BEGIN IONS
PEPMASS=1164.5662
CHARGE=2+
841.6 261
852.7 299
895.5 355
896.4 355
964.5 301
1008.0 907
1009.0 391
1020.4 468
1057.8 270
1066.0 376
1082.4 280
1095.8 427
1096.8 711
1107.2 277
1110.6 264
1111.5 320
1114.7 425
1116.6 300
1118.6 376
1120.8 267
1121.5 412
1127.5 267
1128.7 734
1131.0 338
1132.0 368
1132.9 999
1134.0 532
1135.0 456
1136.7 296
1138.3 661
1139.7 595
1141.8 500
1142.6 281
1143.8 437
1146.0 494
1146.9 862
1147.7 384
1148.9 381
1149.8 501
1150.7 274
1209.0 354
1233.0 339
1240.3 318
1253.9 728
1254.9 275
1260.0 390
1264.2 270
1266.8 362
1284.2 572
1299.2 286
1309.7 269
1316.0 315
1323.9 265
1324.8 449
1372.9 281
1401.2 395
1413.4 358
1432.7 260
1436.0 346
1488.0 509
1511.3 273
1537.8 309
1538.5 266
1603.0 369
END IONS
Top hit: PSGELELDSFSTGDYVNAVLSK
Est. probability: 0.70
Annotated peaks: 841.6 = b8, 1057.8 = b10-18, 1066.0 = y10, 1253.9 = y12, 1254.9 = y12 13C, 1401.2 = y13, 1436.0 = b14, 1488.0 = y14, 1603.0 = y15

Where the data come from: Species: Selaginella moellendorffii. Digest: trypsin. Recorded on Orbitrap Fusion Lumos. MS2 resolution: low (0.5 m/z tolerance).